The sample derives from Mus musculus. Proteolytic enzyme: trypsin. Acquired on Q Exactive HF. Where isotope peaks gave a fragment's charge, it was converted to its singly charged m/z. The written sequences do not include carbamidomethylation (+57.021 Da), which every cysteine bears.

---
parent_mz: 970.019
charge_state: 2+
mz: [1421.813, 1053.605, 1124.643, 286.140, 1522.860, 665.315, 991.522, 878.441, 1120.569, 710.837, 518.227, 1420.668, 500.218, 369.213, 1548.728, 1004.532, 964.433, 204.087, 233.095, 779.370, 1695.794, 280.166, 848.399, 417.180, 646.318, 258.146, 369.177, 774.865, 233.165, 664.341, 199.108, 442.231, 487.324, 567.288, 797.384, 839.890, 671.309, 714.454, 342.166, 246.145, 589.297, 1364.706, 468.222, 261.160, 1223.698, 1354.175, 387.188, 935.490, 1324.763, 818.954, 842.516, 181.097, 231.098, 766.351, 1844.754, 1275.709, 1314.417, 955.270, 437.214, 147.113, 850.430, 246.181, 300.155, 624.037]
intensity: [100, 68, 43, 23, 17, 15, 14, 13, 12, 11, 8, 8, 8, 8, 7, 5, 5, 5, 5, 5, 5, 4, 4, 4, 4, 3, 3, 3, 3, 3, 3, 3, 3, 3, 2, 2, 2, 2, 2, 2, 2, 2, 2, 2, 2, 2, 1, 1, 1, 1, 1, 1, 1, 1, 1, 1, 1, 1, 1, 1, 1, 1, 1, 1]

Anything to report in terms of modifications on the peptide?
No, there is none to report.

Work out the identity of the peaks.
147.11 is y1, 246.18 is y2, 487.32 is y4, 714.45 is y6, 842.52 is y8, 1053.61 is y10, 1124.64 is y11, 1324.76 is y13, 1421.81 is y14, 1522.86 is y15, 286.14 is b3, 417.18 is b4, 518.23 is b5, 500.22 is b5-H2O, 797.38 is b8-H2O, 258.15 is a3, 181.10 is internal TP-H2O, 199.11 is internal TP, 233.10 is internal MT, 300.16 is internal TPT, 369.21 is internal PTVA, 468.22 is internal PNGAQ, 567.29 is internal PNGAQV

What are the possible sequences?
DGLMTPTVAPNGAQVLQVK, 99%

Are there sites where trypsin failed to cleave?
There are none.